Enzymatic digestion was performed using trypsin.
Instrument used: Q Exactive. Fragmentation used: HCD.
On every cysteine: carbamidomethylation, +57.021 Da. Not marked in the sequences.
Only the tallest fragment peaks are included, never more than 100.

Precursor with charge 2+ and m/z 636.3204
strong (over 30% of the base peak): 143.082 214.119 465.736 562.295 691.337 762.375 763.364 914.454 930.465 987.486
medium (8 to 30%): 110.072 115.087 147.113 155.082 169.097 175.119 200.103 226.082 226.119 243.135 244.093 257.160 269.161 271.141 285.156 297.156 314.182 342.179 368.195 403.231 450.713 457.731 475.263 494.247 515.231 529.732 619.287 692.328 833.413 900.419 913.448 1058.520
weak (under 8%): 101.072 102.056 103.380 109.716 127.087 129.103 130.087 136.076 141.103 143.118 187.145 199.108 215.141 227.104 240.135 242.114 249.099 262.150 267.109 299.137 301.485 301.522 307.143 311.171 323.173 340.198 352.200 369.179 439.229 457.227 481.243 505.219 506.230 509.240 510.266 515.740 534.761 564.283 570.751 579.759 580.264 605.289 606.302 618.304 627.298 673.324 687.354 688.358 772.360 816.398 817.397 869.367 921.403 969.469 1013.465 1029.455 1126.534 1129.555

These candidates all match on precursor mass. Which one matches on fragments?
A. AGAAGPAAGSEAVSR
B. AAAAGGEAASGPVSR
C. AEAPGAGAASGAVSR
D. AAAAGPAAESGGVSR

D, which is AAAAGPAAESGGVSR.

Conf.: confident
Ion assignments: 102.056 immonium E, 115.087 a2, 127.087 int(GP-CO), 141.103 int(PA-CO), 143.082 b2, 155.082 int(GP), 169.097 int(PA), 175.119 y1, 200.103 int(AAG), 214.119 b3, 226.119 int(AGP), 240.135 int(PAA), 257.160 a4, 262.150 y2, 271.141 int(AAAG), 285.156 b4, 297.156 int(AAGP), 314.182 a5, 342.179 b5, 369.179 int(PAAE), 439.229 b6, 457.227 y10-NH3^2, 465.736 y10^2, 475.263 y5, 494.247 y11^2, 510.266 b7, 562.295 y6, 673.324 y7-H2O, 691.337 y7, 762.375 y8, 833.413 y9, 930.465 y10, 969.469 y11-H2O, 987.486 y11, 1058.520 y12, 1129.555 y13